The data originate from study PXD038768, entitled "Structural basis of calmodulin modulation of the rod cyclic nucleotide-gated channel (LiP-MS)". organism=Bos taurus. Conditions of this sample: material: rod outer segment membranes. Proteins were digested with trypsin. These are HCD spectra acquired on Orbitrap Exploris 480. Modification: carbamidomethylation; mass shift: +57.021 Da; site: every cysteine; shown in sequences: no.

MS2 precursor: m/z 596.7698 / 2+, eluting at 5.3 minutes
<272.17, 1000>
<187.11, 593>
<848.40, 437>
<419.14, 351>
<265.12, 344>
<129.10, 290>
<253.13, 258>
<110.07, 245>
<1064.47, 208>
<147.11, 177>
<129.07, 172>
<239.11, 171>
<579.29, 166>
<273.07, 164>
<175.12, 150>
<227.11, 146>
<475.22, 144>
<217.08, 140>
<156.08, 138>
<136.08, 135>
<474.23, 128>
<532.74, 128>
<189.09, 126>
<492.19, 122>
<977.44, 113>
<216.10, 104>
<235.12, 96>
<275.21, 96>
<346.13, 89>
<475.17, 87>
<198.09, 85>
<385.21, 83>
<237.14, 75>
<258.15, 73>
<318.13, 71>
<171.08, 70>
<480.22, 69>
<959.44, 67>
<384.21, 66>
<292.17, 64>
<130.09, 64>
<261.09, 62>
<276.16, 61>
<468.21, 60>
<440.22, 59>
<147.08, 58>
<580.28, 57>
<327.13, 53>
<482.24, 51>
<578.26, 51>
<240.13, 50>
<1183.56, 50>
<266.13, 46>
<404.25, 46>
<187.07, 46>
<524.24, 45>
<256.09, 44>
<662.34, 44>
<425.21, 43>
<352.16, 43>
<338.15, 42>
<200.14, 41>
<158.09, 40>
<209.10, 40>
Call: GASEGEEEEKK 99%
Mods: none | Formula: C47H77N13O23 | Taxon: Bos taurus | Precursor neutral mass: 1191.525 Da | Specificity: one end was not made by the enzyme | Stretches of unproven order: G1-A2, G5-E6
Marked peaks:
y1 147.11
y2 275.21
y3 404.25
y5 662.34
y7 848.40
y8 977.44
y9 1064.47
y9++ 532.74
b2 129.07
b3 216.10
y1-H2O 129.10
y1-NH3 130.09
y8-H2O 959.44
y8-H2O++ 480.22
b3-H2O 198.09
b4-H2O 327.13